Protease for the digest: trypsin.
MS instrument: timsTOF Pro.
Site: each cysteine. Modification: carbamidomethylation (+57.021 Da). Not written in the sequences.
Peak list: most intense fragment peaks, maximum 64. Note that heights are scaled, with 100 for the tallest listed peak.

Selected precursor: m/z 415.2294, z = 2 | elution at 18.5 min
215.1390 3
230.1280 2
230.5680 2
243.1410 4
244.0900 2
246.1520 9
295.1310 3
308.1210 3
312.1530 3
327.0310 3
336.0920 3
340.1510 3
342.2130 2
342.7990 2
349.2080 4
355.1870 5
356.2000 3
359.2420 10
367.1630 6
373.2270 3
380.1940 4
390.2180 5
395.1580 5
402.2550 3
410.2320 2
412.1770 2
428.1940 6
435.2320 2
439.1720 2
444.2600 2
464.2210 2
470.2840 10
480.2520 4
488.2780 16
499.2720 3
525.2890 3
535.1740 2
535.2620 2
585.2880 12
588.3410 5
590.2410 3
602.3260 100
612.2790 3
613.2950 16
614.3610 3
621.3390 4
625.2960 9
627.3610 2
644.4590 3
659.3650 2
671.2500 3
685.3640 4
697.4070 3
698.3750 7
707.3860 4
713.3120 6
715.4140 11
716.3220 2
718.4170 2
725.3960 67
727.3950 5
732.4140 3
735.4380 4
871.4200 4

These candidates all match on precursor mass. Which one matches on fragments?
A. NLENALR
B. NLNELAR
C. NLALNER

B

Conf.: near certain, 98%
Fragment assignments: 246.15 -> y2; 342.21 -> y3-17; 349.21 -> y6-18^2+; 359.24 -> y3; 488.28 -> y4; 585.29 -> y5-17; 602.33 -> y5; 697.41 -> y6-18; 698.38 -> y6-17; 715.41 -> y6